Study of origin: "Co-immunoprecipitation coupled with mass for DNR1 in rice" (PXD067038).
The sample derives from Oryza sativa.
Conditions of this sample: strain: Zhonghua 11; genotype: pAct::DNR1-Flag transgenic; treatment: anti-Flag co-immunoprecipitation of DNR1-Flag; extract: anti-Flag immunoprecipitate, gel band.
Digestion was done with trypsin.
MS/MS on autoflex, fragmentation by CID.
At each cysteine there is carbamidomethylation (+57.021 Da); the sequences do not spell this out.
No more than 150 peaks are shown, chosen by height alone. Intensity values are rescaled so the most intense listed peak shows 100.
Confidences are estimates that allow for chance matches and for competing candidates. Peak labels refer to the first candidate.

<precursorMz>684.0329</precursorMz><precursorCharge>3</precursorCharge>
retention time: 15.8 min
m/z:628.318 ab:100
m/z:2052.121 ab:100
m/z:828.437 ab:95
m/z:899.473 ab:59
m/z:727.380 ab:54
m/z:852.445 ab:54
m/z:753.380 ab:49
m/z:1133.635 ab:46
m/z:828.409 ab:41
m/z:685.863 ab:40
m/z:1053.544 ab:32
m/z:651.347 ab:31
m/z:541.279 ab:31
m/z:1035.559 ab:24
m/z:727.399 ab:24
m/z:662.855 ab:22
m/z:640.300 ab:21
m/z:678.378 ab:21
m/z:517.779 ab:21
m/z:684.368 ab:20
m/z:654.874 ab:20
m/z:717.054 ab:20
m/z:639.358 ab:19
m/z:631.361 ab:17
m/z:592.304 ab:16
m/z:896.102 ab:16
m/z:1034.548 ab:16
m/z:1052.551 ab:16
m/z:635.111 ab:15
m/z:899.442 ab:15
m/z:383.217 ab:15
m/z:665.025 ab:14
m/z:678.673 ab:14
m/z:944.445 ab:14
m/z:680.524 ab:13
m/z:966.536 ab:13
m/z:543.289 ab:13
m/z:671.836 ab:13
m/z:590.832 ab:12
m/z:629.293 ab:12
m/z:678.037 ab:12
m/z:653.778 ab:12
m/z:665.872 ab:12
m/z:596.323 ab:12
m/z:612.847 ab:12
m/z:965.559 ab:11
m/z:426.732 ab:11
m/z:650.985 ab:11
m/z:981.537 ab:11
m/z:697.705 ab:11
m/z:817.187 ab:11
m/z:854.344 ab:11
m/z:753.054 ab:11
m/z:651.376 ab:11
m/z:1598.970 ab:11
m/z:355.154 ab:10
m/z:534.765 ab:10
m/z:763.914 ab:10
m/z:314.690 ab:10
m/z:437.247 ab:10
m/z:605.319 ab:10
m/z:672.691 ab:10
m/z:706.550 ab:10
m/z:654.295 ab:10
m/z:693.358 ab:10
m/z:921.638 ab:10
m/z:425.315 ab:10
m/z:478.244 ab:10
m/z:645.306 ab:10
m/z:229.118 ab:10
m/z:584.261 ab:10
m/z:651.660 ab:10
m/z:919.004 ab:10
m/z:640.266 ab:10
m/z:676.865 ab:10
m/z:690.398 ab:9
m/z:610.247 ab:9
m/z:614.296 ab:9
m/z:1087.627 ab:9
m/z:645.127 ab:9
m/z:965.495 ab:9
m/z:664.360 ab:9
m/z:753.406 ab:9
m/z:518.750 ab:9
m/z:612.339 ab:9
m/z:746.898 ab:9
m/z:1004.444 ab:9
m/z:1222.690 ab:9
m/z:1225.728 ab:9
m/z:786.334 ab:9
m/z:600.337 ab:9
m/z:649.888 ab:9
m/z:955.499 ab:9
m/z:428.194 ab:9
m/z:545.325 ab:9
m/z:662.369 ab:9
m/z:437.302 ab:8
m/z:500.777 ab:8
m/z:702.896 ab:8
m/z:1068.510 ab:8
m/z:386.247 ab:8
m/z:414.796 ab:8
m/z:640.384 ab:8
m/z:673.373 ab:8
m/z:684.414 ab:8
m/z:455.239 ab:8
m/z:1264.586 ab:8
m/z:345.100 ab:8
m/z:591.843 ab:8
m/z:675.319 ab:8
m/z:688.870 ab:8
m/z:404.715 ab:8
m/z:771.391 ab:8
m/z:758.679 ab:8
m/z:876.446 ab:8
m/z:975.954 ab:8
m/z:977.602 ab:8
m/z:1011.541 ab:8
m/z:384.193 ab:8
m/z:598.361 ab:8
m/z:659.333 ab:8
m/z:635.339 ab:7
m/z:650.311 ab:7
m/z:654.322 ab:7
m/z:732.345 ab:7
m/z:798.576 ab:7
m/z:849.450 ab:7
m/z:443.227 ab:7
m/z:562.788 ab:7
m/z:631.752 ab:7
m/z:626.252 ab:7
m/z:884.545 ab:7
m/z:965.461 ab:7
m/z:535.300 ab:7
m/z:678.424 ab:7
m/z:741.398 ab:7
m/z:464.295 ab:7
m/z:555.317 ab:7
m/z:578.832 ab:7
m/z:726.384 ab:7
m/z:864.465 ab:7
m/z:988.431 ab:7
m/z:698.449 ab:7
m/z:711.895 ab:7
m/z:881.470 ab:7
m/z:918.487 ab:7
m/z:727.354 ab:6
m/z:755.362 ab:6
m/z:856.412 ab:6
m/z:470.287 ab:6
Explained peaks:
* 383.217 = y3+
* 541.279 = y5+
* 628.318 = y6+
* 727.380 = y7+
* 828.437 = y8+
* 899.473 = y9+
* 543.289 = y11++
* 640.300 = b6+
* 753.380 = b7+
* 852.445 = b8+
* 1052.551 = b10+
* 1222.690 = b12+
* 881.470 = y9-H2O+
* 534.765 = y11-NH3++
* 590.832 = y12-H2O++
* 918.487 = y18-H2O++
* 1034.548 = b10-H2O+
* 1035.559 = b10-NH3+
* 1133.635 = b11-H2O+
* 678.037 = precursor-H2O+++
Match: VPEQADIVLSVATVSGTHAR
Posterior probability: 0.98
Modifications: none
Chemical formula: C88H148N26O30
Calculated monoisotopic mass: 2049.0855 Da
Precursor mass error: -4.2 ppm
Cleavages seen: 11 of 19
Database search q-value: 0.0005
Neutral mass: 2049.077 Da
Order not shown by the fragments: V1-D6, G16-T17, H18-R20